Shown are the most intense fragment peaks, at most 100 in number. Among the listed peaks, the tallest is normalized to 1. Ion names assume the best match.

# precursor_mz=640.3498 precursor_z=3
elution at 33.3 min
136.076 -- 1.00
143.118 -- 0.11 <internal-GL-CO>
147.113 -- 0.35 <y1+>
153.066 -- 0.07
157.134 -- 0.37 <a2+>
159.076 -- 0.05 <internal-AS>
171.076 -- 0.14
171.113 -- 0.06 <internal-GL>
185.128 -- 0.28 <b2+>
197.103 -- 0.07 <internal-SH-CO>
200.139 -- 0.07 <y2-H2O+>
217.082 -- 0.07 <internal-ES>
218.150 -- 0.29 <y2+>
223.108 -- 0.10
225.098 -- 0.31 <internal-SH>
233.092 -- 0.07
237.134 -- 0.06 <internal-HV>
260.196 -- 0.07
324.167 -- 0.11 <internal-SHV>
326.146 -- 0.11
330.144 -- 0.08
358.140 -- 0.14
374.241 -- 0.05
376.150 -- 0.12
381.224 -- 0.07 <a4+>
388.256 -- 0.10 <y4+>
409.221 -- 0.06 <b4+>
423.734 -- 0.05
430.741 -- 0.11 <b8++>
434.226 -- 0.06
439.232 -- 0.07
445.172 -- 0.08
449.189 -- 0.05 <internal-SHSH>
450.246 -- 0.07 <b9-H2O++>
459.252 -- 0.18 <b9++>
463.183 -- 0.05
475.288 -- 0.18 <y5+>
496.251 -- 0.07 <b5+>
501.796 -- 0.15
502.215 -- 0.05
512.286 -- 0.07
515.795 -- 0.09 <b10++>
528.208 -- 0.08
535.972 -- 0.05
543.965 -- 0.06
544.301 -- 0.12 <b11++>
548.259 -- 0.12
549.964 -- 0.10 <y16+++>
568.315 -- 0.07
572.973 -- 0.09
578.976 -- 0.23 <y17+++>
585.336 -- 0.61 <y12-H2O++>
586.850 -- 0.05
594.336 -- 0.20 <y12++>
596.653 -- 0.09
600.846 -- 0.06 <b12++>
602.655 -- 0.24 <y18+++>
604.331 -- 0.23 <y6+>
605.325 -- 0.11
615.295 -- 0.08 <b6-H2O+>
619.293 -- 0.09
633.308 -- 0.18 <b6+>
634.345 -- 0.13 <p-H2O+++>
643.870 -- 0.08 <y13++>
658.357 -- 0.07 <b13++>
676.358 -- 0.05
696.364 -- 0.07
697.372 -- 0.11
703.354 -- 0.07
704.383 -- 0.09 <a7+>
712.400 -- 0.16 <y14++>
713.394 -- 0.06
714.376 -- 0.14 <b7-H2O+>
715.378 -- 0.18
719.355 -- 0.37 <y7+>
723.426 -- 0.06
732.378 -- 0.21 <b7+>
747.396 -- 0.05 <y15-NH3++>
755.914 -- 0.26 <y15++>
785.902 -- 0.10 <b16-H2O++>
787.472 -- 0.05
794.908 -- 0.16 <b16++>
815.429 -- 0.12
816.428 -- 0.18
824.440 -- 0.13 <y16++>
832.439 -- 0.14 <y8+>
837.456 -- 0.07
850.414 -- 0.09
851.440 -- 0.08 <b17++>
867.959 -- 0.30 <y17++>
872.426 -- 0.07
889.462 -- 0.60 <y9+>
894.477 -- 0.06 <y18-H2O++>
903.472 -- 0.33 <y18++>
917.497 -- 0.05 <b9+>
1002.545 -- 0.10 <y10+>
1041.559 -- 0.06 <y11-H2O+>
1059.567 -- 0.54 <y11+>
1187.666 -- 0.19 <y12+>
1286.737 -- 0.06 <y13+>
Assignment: IASHSHVKGLGLDESGLAK
Assignment confidence: 99%
Mods: none | Molecular formula: C83H139N25O27 | Monoisotopic mass: 1918.0272 Da | Error: +0.2 ppm | Cleavages seen: 18 of 18 | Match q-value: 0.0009 | Protein match: RuvB-like 1 (RUVBL1, Q9Y265) | Position in protein: 15-33

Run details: Taxonomy: Homo sapiens. Recorded for this sample: material: EBV-transformed B cell line, HLA-DQ peptidome. No enzymatic digestion preceded the measurement of these peptides. Which instrument and fragmentation? Q Exactive and HCD.